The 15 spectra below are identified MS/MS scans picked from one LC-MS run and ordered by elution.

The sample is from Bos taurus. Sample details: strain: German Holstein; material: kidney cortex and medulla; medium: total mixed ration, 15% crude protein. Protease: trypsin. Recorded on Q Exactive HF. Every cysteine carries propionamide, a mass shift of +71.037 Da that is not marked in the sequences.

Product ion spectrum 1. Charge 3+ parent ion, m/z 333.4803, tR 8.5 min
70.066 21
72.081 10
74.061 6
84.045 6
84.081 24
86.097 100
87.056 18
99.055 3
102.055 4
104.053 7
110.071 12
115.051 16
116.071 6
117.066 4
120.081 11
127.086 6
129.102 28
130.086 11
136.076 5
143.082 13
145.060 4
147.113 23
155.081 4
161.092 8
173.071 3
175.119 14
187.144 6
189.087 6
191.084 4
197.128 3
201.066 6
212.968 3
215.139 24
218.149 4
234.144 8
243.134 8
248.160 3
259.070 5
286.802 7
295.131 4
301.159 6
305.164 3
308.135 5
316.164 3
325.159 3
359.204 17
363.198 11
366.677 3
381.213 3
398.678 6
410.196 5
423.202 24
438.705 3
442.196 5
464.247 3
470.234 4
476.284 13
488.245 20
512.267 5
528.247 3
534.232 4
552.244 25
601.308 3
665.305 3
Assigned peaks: y1 +K 147.113 | y1^2 74.061 | y2 +A 218.149 | y3 +Y 381.213 | y4 +M[Oxidation] 528.247 | y5 +H 665.305 | y6^2 +M 398.678 | y7^2 +S 442.196 | y7^3 295.131 | b2 +GG 115.051 | y1-H2O 129.102 | y1-NH3 130.086 | y4-CH4SO 464.247 | y5-CH4SO 601.308 | y6-CH4SO^2 366.677 | y7-CH4SO^2 410.196 | a2 87.056 | Imm-K-NH3 84.081 | Imm-M 104.053 | Imm-H 110.071 | Imm-Y 136.076
Best candidate: GGSMHM[Oxidation]YAK picked at isotope +1 (90%); GGSM[Oxidation]HMYAK picked at isotope +1 (5%)

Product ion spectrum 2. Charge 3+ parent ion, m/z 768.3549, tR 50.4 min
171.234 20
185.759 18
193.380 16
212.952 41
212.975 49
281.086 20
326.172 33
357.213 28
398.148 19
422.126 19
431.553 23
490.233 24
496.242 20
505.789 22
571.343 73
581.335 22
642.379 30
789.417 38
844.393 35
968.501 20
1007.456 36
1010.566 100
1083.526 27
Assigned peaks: y5 571.343 | y6 +A 642.379 | y7 +M[Oxidation] 789.417 | b8 844.393 | b9 +Y 1007.456 | y3-H2O 357.213 | y9-CH4SO 968.501 | y10-CH4SO 1083.526 | int(PVE) 326.172
Best candidate: WKTANDAGYFDNEM[Oxidation]APVEVK picked at isotope +2 (85%)

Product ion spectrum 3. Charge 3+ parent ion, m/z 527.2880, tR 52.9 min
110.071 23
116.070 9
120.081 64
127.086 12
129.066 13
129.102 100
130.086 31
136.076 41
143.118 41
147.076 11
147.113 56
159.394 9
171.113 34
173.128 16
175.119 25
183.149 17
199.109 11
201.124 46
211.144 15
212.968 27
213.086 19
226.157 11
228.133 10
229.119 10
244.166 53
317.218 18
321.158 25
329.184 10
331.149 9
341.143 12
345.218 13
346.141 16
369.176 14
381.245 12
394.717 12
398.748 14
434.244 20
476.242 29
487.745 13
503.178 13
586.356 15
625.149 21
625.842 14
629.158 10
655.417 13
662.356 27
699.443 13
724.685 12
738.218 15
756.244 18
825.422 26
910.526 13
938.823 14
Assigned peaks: y1 +K 147.113 | y2 +P 244.166 | y3 +T 345.218 | y5 +QL 586.356 | y6 +I 699.443 | y7^2 +P 398.748 | y9 +GG 910.526 | y13^2 625.842 | b2 +GL 171.113 | b3 +G 228.133 | b4 +T 329.184 | y1-H2O 129.102 | y1-NH3 130.086 | y2-H2O 226.157 | a2 143.118
Best candidate: GLGTPGGEGGPIQLTPK picked at isotope +1 (99%)

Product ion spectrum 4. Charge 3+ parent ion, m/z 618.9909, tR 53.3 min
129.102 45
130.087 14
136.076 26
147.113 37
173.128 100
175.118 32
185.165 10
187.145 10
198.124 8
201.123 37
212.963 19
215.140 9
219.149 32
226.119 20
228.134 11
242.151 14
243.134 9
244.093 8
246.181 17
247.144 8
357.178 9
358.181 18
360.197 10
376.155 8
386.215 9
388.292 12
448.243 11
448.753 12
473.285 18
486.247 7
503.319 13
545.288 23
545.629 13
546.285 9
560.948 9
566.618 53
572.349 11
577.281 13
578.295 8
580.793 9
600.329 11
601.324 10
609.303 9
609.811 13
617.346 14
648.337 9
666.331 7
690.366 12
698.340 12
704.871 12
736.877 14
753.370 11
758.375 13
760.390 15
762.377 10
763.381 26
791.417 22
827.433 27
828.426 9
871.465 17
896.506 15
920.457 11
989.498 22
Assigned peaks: y1 +K 147.113 | y2 +V 246.181 | y4 +SD 448.243 | y5 +E 577.281 | y6 +L 690.366 | y7 +T 791.417 | y8 +E 920.457 | y14^2 827.433 | b2 +SI 201.123 | y1-H2O 129.102 | y1-NH3 130.087 | y12-NH3^2 698.340 | y13-NH3^2 762.377 | a2 173.128 | int(NLE) 357.178
Best candidate: SIIQQHNLETLESDVK picked at isotope +1 (98%)

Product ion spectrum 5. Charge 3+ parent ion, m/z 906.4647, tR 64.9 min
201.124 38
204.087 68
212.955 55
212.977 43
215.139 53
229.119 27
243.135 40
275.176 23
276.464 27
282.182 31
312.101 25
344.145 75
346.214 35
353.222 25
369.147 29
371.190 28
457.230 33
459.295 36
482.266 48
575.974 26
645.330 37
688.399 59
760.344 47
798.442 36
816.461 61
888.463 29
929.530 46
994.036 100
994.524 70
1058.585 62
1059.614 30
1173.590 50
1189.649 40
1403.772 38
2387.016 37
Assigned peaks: y2 +QK 275.176 | y3 +A 346.214 | y4 +L 459.295 | y6 +TQ 688.399 | y7 +Q 816.461 | y8 +L 929.530 | y9 +E 1058.585 | y12 +TIM 1403.772 | y18^2 994.036 | y21^2 +EET 1173.590 | b2 +LE 243.135 | b3 +Q 371.190 | y7-H2O 798.442 | a2 215.139 | int(VT) 201.124
Best candidate: LEQEETPGSDKVTIMELQTQLAQK picked at isotope +1 (90%)

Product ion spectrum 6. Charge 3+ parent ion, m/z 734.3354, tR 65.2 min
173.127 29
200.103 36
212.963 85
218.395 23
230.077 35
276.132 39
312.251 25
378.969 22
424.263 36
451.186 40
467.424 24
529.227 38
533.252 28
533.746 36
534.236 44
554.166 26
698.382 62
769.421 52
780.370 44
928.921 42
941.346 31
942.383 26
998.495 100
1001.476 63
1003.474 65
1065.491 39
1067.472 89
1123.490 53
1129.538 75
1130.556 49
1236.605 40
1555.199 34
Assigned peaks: y5 698.382 | y6 +A 769.421 | y8 +DN 998.495 | y9 +M 1129.538 | b2 +AQ 200.103 | b10-NH3 941.346
Best candidate: AQGNQGCNGGLMDNAFQYIK picked at isotope +1 (85%)

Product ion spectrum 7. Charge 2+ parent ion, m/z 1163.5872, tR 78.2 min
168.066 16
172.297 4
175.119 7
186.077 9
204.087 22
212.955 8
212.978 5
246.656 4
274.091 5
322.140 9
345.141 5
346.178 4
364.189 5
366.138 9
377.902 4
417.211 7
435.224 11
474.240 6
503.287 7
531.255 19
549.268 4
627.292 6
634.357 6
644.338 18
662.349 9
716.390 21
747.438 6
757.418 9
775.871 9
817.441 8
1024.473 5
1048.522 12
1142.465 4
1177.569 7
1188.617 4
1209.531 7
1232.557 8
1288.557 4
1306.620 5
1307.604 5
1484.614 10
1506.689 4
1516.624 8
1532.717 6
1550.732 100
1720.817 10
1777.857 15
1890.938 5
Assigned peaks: y1 +R 175.119 | y6 716.390 | y7 +T 817.441 | y10 +GSS 1048.522 | y11 +E 1177.569 | y12 +E 1306.620 | y14 +PF 1550.732 | y14^2 775.871 | y16 +GL 1720.817 | y17 +G 1777.857 | y18 +L 1890.938 | b3 +LSY 364.189 | b4 +A 435.224 | b7 +LGG 662.349 | y14-H2O 1532.717 | b3-H2O 346.178 | b4-H2O 417.211 | b7-H2O 644.338 | b8-H2O 757.418 | a7 634.357 | int(SYA) 322.140
Best candidate: LSYALGGLPFEEGSSTPETLTR picked at isotope +1 (99%)

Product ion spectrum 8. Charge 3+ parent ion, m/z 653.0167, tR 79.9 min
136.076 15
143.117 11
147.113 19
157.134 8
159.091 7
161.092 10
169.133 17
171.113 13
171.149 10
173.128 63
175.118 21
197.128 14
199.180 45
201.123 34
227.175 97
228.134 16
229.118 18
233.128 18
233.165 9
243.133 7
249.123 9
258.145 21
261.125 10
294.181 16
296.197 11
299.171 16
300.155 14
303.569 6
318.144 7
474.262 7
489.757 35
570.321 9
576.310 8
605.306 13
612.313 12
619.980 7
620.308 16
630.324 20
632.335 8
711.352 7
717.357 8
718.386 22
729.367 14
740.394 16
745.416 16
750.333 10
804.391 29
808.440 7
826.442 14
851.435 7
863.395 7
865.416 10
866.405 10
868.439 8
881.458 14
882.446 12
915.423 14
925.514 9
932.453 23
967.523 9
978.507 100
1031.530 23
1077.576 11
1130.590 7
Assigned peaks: y1 +K 147.113 | y2 +F 294.181 | y4 +YI 570.321 | y5 +M[Oxidation] 717.357 | y6 +S 804.391 | y7 +Q 932.453 | y8 +V 1031.530 | y9 +V 1130.590 | y12^2 +MPV 729.367 | b2 +SL 201.123 | b3 +G 258.145 | b6 +LQM 630.324 | b8 +PV 826.442 | b9 +V 925.514 | y6-CH4SO 740.394 | y7-NH3 915.423 | y8-CH4SO 967.523 | b6-H2O 612.313 | b8-H2O 808.440 | a2 173.128 | int(PVV) 296.197 | int(GLQ) 299.171 | Imm-Y 136.076
Best candidate: SLGLQMPVVVQSM[Oxidation]YIFK picked at isotope +1 (99%)

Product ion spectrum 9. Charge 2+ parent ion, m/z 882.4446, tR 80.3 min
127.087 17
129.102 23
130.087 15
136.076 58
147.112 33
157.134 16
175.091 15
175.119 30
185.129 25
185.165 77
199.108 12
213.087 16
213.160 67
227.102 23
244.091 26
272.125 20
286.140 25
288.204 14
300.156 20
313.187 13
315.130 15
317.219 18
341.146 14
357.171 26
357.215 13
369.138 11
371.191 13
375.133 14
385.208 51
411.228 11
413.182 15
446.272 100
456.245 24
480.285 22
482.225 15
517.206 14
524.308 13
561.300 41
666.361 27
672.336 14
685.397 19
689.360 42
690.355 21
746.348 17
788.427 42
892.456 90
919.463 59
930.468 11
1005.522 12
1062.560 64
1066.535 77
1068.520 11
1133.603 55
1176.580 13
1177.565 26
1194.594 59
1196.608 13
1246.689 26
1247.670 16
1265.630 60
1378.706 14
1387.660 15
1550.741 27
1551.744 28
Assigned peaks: y1 +K 147.112 | y3 +GI 317.219 | y4 +Y 480.285 | y5 +W 666.361 | y7 +PE 892.456 | y8 +L 1005.522 | y9 +G 1062.560 | y10 +A 1133.603 | y11 +L 1246.689 | b5 517.206 | y1-H2O 129.102 | y1-NH3 130.087 | a2 175.091 | int(DAL) 300.156 | int(ALAG) 313.187 | int(QDA) 315.130 | int(DALA) 371.191 | int(MQD) 375.133 | int(PEW) 413.182 | int(PEWYGI) 746.348 | Imm-Y 136.076
Best candidate: AMQDALAGLPEWYGIK picked at isotope +1 (99%)

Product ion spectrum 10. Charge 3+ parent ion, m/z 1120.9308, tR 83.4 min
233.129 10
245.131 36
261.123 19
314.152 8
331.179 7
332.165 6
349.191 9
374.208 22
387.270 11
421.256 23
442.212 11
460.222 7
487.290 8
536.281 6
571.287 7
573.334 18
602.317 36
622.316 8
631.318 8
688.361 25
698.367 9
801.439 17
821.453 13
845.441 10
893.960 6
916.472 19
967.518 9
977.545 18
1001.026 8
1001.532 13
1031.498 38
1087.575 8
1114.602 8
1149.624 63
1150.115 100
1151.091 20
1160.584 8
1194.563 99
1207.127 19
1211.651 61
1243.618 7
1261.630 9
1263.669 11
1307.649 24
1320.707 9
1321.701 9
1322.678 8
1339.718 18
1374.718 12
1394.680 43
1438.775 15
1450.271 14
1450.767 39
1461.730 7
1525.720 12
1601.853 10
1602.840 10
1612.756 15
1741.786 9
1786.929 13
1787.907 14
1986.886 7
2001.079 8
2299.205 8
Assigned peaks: y3 +FVR 421.256 | y4 +D 536.281 | y7 +SVV 821.453 | y9 +GV 977.545 | y10 +H 1114.602 | y11 +P 1211.651 | y12 +Q 1339.718 | y13 +V 1438.775 | y14 +Y 1601.853 | y14^2 801.439 | y16 +GQ 1786.929 | y16^2 893.960 | y18 +TL 2001.079 | y18^2 1001.026 | y21^2 +PSI 1149.624 | y22^2 +D 1207.127 | y23^2 +L 1263.669 | y26^2 +PYL 1450.271 | b2 +ML 245.131 | b3 +S 332.165 | b4 +Q 460.222 | y12-H2O 1321.701 | y12-NH3 1322.678 | b3-H2O 314.152 | b4-H2O 442.212 | int(PYL) 374.208 | int(PYLL) 487.290 | int(PYLLD) 602.317 | y18^2 13C 1001.532 | y26^2 13C 1450.767
Best candidate: MLSQPYLLDPSITLGQYVQPHGVSVVDFVR picked at isotope +2 (99%)

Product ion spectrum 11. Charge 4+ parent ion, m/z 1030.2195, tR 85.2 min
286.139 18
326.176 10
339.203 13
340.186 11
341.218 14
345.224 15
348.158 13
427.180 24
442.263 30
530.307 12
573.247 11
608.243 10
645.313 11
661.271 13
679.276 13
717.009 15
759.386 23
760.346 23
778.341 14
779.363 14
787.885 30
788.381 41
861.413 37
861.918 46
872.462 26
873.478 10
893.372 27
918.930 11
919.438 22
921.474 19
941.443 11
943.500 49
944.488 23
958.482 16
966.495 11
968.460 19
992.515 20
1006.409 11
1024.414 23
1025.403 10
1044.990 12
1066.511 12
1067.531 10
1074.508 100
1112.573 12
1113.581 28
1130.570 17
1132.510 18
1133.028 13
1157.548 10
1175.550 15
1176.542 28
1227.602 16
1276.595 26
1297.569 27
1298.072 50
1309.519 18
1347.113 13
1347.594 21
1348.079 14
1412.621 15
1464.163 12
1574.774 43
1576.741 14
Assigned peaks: y3 +GIR 345.224 | y8 921.474 | y9 +A 992.515 | y14 1574.774 | y14^2 787.885 | y15^2 +F 861.413 | y16^2 +D 918.930 | y17^2 +V 968.460 | y19^2 +PD 1074.508 | y21^2 +SD 1175.550 | y23^2 +DE 1297.569 | y24^2 +V 1347.113 | b3 +M[Oxidation]TV 348.158 | b5 +ME 608.243 | b6 +A 679.276 | b7 +V 778.341 | b8 +D 893.372 | b9 +M 1024.414 | y14-NH3^2 779.363 | b6-H2O 661.271 | b7-H2O 760.346 | b9-H2O 1006.409 | int(AVD) 286.139 | int(DPDV) 427.180 | y14^2 13C 788.381 | y15^2 13C 861.918 | y16^2 13C 919.438 | y23^2 13C 1298.072
Best candidate: M[Oxidation]TVMEAVDMLDGLVDESDPDVDFPNSFHAFQTAEGIR picked at isotope +3 (85%); MTVM[Oxidation]EAVDMLDGLVDESDPDVDFPNSFHAFQTAEGIR picked at isotope +3 (5%)

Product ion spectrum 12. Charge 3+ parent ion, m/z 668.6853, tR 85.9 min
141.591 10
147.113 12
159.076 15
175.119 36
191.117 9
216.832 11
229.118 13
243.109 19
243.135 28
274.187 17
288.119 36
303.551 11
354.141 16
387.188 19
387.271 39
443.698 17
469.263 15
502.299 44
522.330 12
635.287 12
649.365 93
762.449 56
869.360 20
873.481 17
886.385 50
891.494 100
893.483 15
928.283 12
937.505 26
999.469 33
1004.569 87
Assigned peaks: y1 +R 175.119 | y2 +V 274.187 | y3 +L 387.271 | y4 +D 502.299 | y5 +F 649.365 | y6 +L 762.449 | y7 +E 891.494 | y8 +L 1004.569 | b2 +TG 159.076 | b3 +E 288.119 | b4 +V 387.188 | b9 886.385 | b10 +L 999.469 | y7-H2O 873.481 | b9-NH3 869.360 | int(EV) 229.118 | int(NQ) 243.109 | int(LE) 243.135
Best candidate: TGEVEGANQLLELFDLVR picked at isotope +1 (99%)

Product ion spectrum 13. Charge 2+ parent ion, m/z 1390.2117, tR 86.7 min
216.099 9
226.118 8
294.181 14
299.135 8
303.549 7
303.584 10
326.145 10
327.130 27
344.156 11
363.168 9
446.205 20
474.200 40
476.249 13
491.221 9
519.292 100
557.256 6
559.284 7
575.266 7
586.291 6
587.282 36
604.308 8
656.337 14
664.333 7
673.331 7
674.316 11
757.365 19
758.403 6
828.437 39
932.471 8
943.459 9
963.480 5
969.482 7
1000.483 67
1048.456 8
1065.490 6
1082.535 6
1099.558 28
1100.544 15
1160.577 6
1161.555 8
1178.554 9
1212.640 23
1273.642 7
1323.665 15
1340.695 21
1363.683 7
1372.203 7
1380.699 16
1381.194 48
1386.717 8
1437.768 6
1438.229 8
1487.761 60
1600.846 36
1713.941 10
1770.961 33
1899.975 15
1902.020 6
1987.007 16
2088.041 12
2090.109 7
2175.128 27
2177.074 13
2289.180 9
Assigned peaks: y2 +FK 294.181 | y4 +PQ 519.292 | y7 +ATH 828.437 | y8 +D 943.459 | y9 +G 1000.483 | y10 +V 1099.558 | y11 +L 1212.640 | y12 +Q 1340.695 | y13 +F 1487.761 | y14 +I 1600.846 | y15 +L 1713.941 | y16 +G 1770.961 | y17 +E 1899.975 | y18 +S 1987.007 | y19 +T 2088.041 | y20 +S 2175.128 | b2 +QS 216.099 | b4 +GA 344.156 | b5 +F 491.221 | b6 +L 604.308 | b11 1065.490 | b12 +L 1178.554 | y10-NH3 1082.535 | y12-NH3 1323.665 | b4-H2O 326.145 | b4-NH3 327.130 | b5-NH3 474.200 | b6-H2O 586.291 | b6-NH3 587.282 | b7-H2O 673.331 | b7-NH3 674.316 | b11-NH3 1048.456 | b12-H2O 1160.577 | b12-NH3 1161.555 | b13-H2O 1273.642 | prec-H2O^2 1380.699 | prec-NH3^2 1381.194 | int(PQ) 226.118 | int(SGAF) 363.168
Best candidate: QSGAFLSTSEGLIFQLVGDATHPQFK picked at isotope +1 (99%)

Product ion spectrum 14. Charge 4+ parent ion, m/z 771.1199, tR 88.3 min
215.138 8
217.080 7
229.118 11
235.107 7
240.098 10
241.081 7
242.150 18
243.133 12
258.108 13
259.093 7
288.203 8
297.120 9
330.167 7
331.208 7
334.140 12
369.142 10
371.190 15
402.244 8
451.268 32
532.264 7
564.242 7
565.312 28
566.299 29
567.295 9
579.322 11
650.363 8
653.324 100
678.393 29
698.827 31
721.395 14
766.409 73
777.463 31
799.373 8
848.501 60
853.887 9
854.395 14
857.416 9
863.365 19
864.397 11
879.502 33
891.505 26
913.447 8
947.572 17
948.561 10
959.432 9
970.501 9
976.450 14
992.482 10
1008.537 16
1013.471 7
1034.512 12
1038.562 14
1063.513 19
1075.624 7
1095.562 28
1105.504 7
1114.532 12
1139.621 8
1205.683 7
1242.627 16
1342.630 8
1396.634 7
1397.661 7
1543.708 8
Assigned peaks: y2 +IR 288.203 | y3 +Y 451.268 | y4 +D 566.299 | y5 +S 653.324 | y6 +L 766.409 | y7 +L 879.502 | y8 +E 1008.537 | y9 +S 1095.562 | y10 +F 1242.627 | b2 +ID 229.118 | b8 992.482 | b9 +A 1063.513 | b9^2 532.264 | b12 +FAD 1396.634 | b12^2 698.827 | b13 +F 1543.708 | b14^2 +Y 853.887 | int(EL-CO) 215.138 | int(SE) 217.080 | int(FS) 235.107 | int(QE-H2O) 240.098 | int(QL) 242.150 | int(EL) 243.133 | int(QE) 258.108 | int(SEL) 330.167 | int(FAD) 334.140 | b14^2 13C 854.395
Best candidate: IDQLHQEQAFADFYMFSELLSDYIR picked at isotope +2 (99%)

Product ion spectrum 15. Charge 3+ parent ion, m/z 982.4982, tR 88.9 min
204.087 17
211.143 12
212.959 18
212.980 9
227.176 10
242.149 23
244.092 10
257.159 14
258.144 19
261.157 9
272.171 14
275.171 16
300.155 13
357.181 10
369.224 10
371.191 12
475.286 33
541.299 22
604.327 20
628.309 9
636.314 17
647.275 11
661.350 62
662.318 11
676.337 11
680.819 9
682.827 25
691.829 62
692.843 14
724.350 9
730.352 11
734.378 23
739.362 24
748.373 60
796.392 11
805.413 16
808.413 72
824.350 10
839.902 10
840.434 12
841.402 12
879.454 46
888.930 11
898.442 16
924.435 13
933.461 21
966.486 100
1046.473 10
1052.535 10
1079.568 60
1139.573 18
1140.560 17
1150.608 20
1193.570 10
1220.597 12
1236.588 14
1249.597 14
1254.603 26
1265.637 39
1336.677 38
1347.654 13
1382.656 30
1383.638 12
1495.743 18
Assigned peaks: y2 +QK 275.171 | y4 +SL 475.286 | y5 +E 604.327 | y6 +G 661.350 | y7 +F 808.413 | y8 +A 879.454 | y9 +S 966.486 | y10 +I 1079.568 | y11 +A 1150.608 | y12 +D 1265.637 | y13 +A 1336.677 | b3 +SGL 258.144 | b11 1139.573 | b12 +D 1254.603 | b13 +Q 1382.656 | b13^2 691.829 | b14 +L 1495.743 | b14^2 748.373 | b16^2 +LA 840.434 | b18^2 +DA 933.461 | y2-H2O 257.159 | b6-H2O 541.299 | b12-H2O 1236.588 | b13-H2O^2 682.827 | b14-H2O^2 739.362 | b15-NH3^2 796.392 | b17-H2O^2 888.930 | int(LL) 227.176 | int(QL) 242.149 | int(DQ) 244.092 | int(LAD) 300.155 | int(LADA) 371.191
Best candidate: SGLTTVSQHDIDQLLADAISAFGESLQK picked at isotope +1 (99%)